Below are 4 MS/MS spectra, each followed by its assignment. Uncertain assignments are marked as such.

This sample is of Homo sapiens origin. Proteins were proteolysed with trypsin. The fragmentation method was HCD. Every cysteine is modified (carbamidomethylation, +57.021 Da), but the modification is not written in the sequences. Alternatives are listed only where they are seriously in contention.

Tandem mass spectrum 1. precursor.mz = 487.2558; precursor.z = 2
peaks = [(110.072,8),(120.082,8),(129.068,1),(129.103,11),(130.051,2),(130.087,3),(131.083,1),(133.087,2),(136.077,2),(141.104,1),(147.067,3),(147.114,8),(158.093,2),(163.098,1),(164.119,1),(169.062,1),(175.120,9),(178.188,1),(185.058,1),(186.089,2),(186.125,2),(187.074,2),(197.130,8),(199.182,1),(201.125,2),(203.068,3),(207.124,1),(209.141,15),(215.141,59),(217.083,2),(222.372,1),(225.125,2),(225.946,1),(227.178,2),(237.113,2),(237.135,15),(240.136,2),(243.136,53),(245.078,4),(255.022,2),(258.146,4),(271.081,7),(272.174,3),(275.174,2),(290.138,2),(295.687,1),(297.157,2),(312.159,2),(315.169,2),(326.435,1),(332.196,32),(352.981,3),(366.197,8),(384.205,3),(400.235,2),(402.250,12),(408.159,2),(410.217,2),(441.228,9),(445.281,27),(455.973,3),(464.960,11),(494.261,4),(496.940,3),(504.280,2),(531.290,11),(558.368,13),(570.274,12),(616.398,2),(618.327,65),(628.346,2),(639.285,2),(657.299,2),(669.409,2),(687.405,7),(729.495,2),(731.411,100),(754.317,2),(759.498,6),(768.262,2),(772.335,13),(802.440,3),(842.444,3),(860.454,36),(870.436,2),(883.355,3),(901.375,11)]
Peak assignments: 175.120 is y(1); 402.250 is y(3); 531.290 is y(4); 618.327 is y(5); 731.411 is y(6); 860.454 is y(7); 158.093 is y(1)-NH3; 842.444 is y(7)-H2O
Interpretation: (ac)-AEISELNR
Match confidence: very high, 99%
Modifications: acetylation on the N-terminus

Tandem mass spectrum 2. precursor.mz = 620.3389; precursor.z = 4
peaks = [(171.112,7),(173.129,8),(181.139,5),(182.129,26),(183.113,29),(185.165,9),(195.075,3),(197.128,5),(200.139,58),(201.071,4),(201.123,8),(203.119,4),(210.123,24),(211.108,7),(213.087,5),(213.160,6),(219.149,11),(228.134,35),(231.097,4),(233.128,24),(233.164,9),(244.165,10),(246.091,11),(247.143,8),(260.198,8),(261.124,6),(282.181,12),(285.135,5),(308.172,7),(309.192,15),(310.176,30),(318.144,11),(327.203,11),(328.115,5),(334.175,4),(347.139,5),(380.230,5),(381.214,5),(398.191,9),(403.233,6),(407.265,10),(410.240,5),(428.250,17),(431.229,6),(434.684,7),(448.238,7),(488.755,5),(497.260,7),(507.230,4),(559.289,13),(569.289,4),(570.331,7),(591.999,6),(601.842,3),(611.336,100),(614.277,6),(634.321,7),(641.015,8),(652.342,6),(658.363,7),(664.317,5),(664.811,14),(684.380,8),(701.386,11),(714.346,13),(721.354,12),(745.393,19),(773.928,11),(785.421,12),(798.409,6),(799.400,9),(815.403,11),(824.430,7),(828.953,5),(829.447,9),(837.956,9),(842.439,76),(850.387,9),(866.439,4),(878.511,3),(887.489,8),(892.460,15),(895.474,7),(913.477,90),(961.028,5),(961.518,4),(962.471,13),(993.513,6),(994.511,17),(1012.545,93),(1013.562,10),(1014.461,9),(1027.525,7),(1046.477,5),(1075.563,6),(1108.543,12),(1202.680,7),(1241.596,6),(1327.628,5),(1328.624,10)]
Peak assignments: 260.198 is y(2); 407.265 is y(3); 570.331 is y(4); 684.380 is y(5); 785.421 is y(6); 842.439 is y(7); 913.477 is y(8); 1012.545 is y(9); 334.175 is y(5)-NH3++; 824.430 is y(7)-H2O; 895.474 is y(8)-H2O; 448.238 is y(8)-H2O++; 611.336 is b(11)-NH3++; 228.134 is internal VAG; 327.203 is internal VVAG
Interpretation: FPVFKAVSFKSQ(deam)VVAGTNYFIK
Match confidence: low, 55%
Next best: FPVFKAVSFKSQVVAGTNYFIK selected as M+1 - very low, 30%
The extra dalton could be deamidation or an isotope peak.

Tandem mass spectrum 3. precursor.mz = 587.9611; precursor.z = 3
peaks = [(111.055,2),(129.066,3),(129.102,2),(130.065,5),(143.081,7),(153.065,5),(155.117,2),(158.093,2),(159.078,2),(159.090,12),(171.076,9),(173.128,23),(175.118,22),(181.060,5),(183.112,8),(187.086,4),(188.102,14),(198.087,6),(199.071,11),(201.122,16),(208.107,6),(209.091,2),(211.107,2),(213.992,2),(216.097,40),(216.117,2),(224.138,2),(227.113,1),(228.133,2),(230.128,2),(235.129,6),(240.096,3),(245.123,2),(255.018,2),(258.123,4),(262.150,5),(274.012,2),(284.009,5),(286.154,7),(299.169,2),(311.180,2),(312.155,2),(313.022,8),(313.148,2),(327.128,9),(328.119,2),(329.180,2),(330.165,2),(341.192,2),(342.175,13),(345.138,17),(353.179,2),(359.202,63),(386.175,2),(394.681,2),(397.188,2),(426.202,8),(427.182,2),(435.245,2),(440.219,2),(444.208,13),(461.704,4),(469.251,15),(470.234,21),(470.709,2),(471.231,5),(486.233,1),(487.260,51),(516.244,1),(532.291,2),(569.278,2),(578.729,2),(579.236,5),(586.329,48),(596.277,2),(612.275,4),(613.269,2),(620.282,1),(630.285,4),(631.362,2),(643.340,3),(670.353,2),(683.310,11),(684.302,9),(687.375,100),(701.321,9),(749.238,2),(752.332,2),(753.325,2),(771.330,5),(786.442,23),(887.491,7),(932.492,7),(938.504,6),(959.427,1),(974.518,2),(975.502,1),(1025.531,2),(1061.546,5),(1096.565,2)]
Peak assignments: 175.118 is y(1); 262.150 is y(2); 359.202 is y(3); 487.260 is y(4); 586.329 is y(5); 687.375 is y(6); 786.442 is y(7); 887.491 is y(8); 974.518 is y(9); 1061.546 is y(10); 216.097 is b(2); 345.138 is b(3); 444.208 is b(4); 630.285 is b(5); 701.321 is b(6); 158.093 is y(1)-NH3; 245.123 is y(2)-NH3; 341.192 is y(3)-H2O; 342.175 is y(3)-NH3; 469.251 is y(4)-H2O; 470.234 is y(4)-NH3; 235.129 is y(4)-H2O++; 670.353 is y(6)-NH3; 435.245 is y(8)-H2O++; 198.087 is b(2)-H2O; 199.071 is b(2)-NH3; 327.128 is b(3)-H2O; 427.182 is b(4)-NH3; 612.275 is b(5)-H2O; 683.310 is b(6)-H2O; 684.302 is b(6)-NH3; 771.330 is b(7)-NH3; 188.102 is a(2); 173.128 is internal TV-CO; 183.112 is internal TV-H2O; 201.122 is internal TV; 228.133 is internal VQ; 230.128 is internal WA-CO; 258.123 is internal WA; 286.154 is internal VW; 312.155 is internal TEV-H2O; 313.148 is internal QPS; 329.180 is internal TVQ; 330.165 is internal TEV; 486.233 is internal EVWA; 516.244 is internal TEVW; 159.090 is imm. W
Interpretation: NTEVWASSTVTVQPSR
Match confidence: very high, 99%
Modifications: none

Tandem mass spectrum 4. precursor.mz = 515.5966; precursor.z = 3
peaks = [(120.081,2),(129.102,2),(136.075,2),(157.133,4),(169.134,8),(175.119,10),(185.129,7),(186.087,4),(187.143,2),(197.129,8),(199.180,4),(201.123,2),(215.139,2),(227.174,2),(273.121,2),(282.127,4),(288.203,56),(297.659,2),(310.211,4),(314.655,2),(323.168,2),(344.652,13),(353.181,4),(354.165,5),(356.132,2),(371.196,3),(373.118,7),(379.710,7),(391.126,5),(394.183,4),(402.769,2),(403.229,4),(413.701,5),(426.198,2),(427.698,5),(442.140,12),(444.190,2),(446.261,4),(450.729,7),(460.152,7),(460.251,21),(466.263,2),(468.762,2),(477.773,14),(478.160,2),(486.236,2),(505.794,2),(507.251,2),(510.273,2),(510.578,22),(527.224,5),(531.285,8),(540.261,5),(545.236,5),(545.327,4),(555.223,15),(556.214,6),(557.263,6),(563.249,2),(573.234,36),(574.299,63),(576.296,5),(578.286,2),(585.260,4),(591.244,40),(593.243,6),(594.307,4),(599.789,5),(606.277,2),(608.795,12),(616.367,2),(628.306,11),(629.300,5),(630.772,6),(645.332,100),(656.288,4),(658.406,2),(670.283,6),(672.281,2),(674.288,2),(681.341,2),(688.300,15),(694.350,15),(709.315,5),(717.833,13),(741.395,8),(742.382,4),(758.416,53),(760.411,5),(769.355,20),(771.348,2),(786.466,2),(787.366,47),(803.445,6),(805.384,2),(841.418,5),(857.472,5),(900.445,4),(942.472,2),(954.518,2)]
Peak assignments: 175.119 is y(1); 288.203 is y(2); 403.229 is y(3); 460.251 is y(4); 574.299 is y(5); 645.332 is y(6); 323.168 is y(6)++; 758.416 is y(7); 379.710 is y(7)++; 857.472 is y(8); 477.773 is y(9)++; 391.126 is b(3); 478.160 is b(4); 591.244 is b(5); 688.300 is b(6); 787.366 is b(7); 900.445 is b(8); 557.263 is y(5)-NH3; 628.306 is y(6)-NH3; 314.655 is y(6)-NH3++; 741.395 is y(7)-NH3; 371.196 is y(7)-NH3++; 468.762 is y(9)-H2O++; 373.118 is b(3)-H2O; 460.152 is b(4)-H2O; 573.234 is b(5)-H2O; 670.283 is b(6)-H2O; 769.355 is b(7)-H2O; 563.249 is a(5); 157.133 is internal IA-CO; 169.134 is internal PV-CO; 185.129 is internal IA; 186.087 is internal AN; 197.129 is internal PV; 201.123 is internal SI; 310.211 is internal IPV
Interpretation: ENM(ox)SIPVIANGDIR
Match confidence: very high, 99%
Modifications: oxidation on M3